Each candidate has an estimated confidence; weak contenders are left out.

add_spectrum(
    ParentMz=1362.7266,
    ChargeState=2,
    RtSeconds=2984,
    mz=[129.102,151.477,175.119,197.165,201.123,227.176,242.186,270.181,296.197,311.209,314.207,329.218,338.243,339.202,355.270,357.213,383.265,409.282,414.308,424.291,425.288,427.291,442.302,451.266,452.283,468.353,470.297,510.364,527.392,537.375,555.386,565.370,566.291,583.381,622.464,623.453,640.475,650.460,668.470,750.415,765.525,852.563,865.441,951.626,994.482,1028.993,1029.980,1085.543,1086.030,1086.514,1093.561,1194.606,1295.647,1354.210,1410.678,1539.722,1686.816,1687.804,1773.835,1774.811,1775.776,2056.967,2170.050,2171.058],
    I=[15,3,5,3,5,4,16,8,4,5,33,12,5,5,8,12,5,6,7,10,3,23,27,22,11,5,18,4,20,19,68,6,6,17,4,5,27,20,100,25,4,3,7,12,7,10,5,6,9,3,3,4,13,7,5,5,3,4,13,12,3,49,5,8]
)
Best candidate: LKSIIIPSVSFEDTTVEDAIDYLR
Match confidence: 99%
Mods: none
Theoretical neutral mass: 2723.4269 Da
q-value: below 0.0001
Source protein: Type II and III secretion system protein (Amuc_1098, B2UR39)
Position in protein: 287-310
Organism: Akkermansia muciniphila
Neutral mass: 2723.439 Da
Residues whose order the peaks leave open: L1-K2, S10-F11, A19-I20, Y22-L23
Peak identities: 175.119 y1 | 201.123 internal-SI | 227.176 internal-II | 242.186 b2 | 296.197 internal-SII-H2O | 311.209 b3-H2O | 314.207 internal-SII | 329.218 b3 | 414.308 a4 | 424.291 b4-H2O | 427.291 internal-SIII | 442.302 b4 | 451.266 y3 | 527.392 a5 | 537.375 b5-H2O | 555.386 b5 | 566.291 y4 | 640.475 a6 | 650.460 b6-H2O | 668.470 b6 | 750.415 y6 | 765.525 b7 | 852.563 b8 | 865.441 y7 | 951.626 b9 | 994.482 y8 | 1028.993 y18^2 | 1085.543 y19^2 | 1093.561 y9 | 1194.606 y10 | 1295.647 y11 | 1354.210 precursor-NH3^2 | 1410.678 y12 | 1539.722 y13 | 1773.835 y15 | 2056.967 y18 | 2170.050 y19 | 2171.058 y19 isotope

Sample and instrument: Taxonomy: Akkermansia muciniphila ATCC BAA-835. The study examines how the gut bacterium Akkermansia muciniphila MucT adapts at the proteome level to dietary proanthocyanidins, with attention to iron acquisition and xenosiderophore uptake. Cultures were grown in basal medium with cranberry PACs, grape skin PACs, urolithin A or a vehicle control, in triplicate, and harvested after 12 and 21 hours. The digesting enzyme was trypsin. Instrument: Orbitrap Exploris 480 (fragmentation by HCD).